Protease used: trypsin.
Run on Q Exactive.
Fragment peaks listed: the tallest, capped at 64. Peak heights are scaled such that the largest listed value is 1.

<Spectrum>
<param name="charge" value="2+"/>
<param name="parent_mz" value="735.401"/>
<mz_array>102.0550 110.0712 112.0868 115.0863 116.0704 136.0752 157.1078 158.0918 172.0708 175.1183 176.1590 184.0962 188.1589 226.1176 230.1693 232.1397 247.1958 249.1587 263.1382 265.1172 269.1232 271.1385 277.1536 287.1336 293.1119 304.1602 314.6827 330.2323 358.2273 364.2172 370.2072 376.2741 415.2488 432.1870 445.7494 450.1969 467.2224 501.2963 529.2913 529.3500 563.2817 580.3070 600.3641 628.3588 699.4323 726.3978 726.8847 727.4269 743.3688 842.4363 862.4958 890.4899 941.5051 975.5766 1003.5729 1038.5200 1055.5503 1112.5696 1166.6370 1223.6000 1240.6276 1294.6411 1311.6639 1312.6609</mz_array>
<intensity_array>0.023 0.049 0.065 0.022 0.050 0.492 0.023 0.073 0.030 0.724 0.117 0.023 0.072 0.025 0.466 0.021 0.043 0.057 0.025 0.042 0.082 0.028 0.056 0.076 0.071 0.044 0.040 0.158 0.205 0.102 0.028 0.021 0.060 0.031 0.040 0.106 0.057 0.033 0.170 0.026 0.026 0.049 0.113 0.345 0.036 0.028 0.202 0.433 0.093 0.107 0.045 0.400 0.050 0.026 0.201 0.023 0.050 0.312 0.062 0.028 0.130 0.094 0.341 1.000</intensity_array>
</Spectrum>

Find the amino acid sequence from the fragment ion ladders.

Taking the precursor at m/z 735.401 with its charge of 2+, we get a neutral mass of 1468.787 Da.

y series, C-terminal end first, starting from the mass of water plus a proton (19.018):
y1 175.1183: +156.1005 = R
y2 304.1602: +129.0419 = E
y3 467.2224: +163.0622 = Y
y4 580.3070: +113.0846 = L/I
y5 743.3688: +163.0618 = Y
y6 842.4363: +99.0675 = V
y7 941.5051: +99.0688 = V
y8 1055.5503: +114.0452 = N
y9 1112.5696: +57.0193 = G
From: last y ion; to: whole peptide (MH+); difference: 357.23 = Q with the terminal +229.16

Series: b; read from: N-terminus; start: a proton (1.007):
b1 358.2273: +357.2200 = Q with the terminal +229.16
b2 415.2488: +57.0215 = G
b3 529.2913: +114.0425 = N
b4 628.3588: +99.0675 = V
b5 727.4269: +99.0681 = V
b6 890.4899: +163.0630 = Y
b7 1003.5729: +113.0830 = L/I
b8 1166.6370: +163.0641 = Y
Delta mass, final b ion to full peptide (MH+ minus water): 285.15 = possibly E + R, or V + W

The peptide in the match is [TMT6plex]-QGNVVYLYER, at 1468.788 Da by calculation. Caveat: nothing in these steps tells L from I.

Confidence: very high, 99%
Peak labels: 175.1183: y1 | 136.0752: imm Y | 230.1693: cleaved tag | 727.4269: b5 | 890.4899: b6 | 628.3588: b4 | 1112.5696: y9 | 358.2273: b1 | 726.8847: p-NH3²⁺ | 1003.5729: b7 | 529.2913: b3 | 330.2323: a1 | 600.3641: a4 | 842.4363: y6 | 450.1969: y3-NH3 | 743.3688: y5 | 287.1336: y2-NH3 | 158.0918: y1-NH3 | 293.1119: int YE | 112.0868: imm R-NH3 | 1166.6370: b8 | 415.2488: b2 | 467.2224: y3 | 249.1587: int YL-CO | 277.1536: int YL | 941.5051: y7 | 1055.5503: y8 | 580.3070: y4 | 862.4958: a6 | 304.1602: y2 | 265.1172: int YE-CO | 699.4323: a5 | 501.2963: a3 | 172.0708: int GN | 726.3978: p-H2O²⁺ | 370.2072: int GNVV | 271.1385: int GNV | 563.2817: y4-NH3 | 975.5766: a7 | 263.1382: int VY | 1038.5200: y8-NH3 | 157.1078: y1-H2O | 102.0550: imm E